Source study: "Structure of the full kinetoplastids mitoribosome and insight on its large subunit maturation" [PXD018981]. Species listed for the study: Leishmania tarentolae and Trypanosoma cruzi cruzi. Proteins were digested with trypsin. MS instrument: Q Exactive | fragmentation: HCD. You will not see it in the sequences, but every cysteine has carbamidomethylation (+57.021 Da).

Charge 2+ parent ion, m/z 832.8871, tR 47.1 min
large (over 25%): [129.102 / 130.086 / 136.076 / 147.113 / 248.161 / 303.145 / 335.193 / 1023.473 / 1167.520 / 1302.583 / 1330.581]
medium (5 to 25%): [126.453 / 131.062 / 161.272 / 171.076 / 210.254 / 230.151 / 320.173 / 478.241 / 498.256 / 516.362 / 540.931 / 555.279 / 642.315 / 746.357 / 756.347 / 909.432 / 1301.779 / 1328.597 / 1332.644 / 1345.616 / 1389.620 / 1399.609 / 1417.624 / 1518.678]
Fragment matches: 147.113 -> y(1)+ +K, 248.161 -> y(2)+ +T, 335.193 -> y(3)+ +S, 498.256 -> y(4)+ +Y, 555.279 -> y(5)+ +G, 642.315 -> y(6)+ +S, 756.347 -> y(7)+ +N, 1345.616 -> y(13)+, 320.173 -> b(2)+ +YR, 478.241 -> b(4)+ +TG, 746.357 -> b(7)+ +PGN, 909.432 -> b(8)+ +Y, 1023.473 -> b(9)+ +N, 1167.520 -> b(11)+ +SG, 1330.581 -> b(12)+ +Y, 1417.624 -> b(13)+ +S, 1518.678 -> b(14)+ +T, 129.102 -> y(1)-H2O+, 130.086 -> y(1)-NH3+, 230.151 -> y(2)-H2O+, 1328.597 -> y(13)-NH3+, 303.145 -> b(2)-NH3+, 1399.609 -> b(13)-H2O+, 1302.583 -> a(12)+, 1389.620 -> a(13)+, 136.076 -> imm Y
Interpretation: YRTGPGNYNSGYSTK - secure
Mods: none
Elemental formula: C72H105N21O25
Calculated mass: 1663.7590 Da
Precursor mass error: +0.4 ppm
Precursor neutral mass: 1663.760 Da
Residues the ladder does not order: Y1-R2, T3-G4, P5-N7